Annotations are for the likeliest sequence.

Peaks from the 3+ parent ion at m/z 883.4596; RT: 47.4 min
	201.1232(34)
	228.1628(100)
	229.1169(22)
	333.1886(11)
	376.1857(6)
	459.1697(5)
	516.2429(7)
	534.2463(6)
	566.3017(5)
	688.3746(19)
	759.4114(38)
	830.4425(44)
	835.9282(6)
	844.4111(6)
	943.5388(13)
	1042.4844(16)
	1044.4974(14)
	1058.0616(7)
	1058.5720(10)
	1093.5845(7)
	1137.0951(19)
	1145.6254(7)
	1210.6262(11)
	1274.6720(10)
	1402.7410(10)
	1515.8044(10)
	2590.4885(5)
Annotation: 333.1886 is y3, 688.3746 is y6, 759.4114 is y7, 830.4425 is y8, 943.5388 is y9, 1145.6254 is y11, 1274.6720 is y12, 1402.7410 is y13, 1515.8044 is y14, 1058.0616 is y19++, 1093.5845 is y20++, 1137.0951 is y21++, 1210.6262 is y22++, 229.1169 is b2, 376.1857 is b3, 534.2463 is b5, 516.2429 is b5-H2O, 844.4111 is b15-H2O++, 201.1232 is a2, 1058.5720 is y19++ 13C
Best candidate: DLFSAFTITHLQETTLAANQLSAR
Confidence: very strong, 99%
Also possible: none
Mods: none
Molecular formula: C117H186N32O38
Backbone bonds with an ion: 13 of 23
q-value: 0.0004
Organism: Equus caballus
Precursor neutral mass: 2647.357 Da
Residues whose order the peaks leave open: D1-L2, F6-H10, N19-L21, S22-R24

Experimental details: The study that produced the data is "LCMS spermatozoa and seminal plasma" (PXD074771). Sample: Equus caballus. Ejaculates separated into seminal plasma and sperm pellet; proteins digested and analysed by Vanquish nanoLC with Orbitrap Exploris 240 in DDA mode; Sequest HT search against horse UniProt proteome, 1% FDR. Conditions of this sample: material: spermatozoa (semen pellet). The proteins underwent trypsin digestion. Fragmented by HCD.